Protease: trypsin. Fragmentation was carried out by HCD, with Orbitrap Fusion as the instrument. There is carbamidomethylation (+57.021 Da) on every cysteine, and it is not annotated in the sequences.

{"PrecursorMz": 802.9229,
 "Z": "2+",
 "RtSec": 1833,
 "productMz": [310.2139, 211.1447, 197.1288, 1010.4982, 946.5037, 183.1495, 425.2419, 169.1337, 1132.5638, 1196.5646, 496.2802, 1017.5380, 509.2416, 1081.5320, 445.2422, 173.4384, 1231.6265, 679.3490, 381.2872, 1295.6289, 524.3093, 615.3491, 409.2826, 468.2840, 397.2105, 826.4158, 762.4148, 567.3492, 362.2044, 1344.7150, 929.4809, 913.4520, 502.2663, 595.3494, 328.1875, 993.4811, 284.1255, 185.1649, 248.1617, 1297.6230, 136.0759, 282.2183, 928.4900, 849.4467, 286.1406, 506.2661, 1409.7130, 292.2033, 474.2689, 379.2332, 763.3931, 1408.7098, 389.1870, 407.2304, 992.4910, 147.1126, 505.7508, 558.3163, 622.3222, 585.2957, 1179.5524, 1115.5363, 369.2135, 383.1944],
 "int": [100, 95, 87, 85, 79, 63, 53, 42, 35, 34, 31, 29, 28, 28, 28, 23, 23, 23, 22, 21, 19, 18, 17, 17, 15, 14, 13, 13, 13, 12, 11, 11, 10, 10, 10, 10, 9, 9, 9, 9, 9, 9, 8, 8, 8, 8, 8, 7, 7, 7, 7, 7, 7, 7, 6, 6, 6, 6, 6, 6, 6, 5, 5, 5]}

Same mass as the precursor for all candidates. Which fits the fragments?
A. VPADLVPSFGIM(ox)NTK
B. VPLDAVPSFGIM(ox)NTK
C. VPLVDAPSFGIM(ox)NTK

Option C. b and y ions matched in the spectrum: 15 for A, 17 for B and 19 for C.

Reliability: 99%
Peak annotations: y1 +K = 147.1126 | y2 +T = 248.1617 | y3 +N = 362.2044 | y4 +M(ox) = 509.2416 | y5 +I = 622.3222 | y6 +G = 679.3490 | y7 +F = 826.4158 | y8 +S = 913.4520 | y9 +P = 1010.4982 | y9^2+ = 505.7508 | y10 +A = 1081.5320 | y11 +D = 1196.5646 | y12 +V = 1295.6289 | y13 +L = 1408.7098 | b2 +VP = 197.1288 | b3 +L = 310.2139 | b4 +V = 409.2826 | b5 +D = 524.3093 | b6 +A = 595.3494 | y4-CH4SO = 445.2422 | y6-CH4SO = 615.3491 | y7-CH4SO = 762.4148 | y8-CH4SO = 849.4467 | y9-CH4SO = 946.5037 | y9-H2O = 992.4910 | y9-NH3 = 993.4811 | y10-CH4SO = 1017.5380 | y11-CH4SO = 1132.5638 | y11-NH3 = 1179.5524 | y13-CH4SO = 1344.7150 | b3-H2O = 292.2033 | a2 = 169.1337 | a3 = 282.2183 | a4 = 381.2872 | a6 = 567.3492 | int. PL-CO = 183.1495 | int. PL = 211.1447 | int. DAP = 284.1255 | int. VDA = 286.1406 | int. LVD = 328.1875 | int. VDAP = 383.1944 | int. PLVD = 425.2419 | int. PLVDA = 496.2802 | int. PSFGI = 502.2663 | y13 iso1 = 1409.7130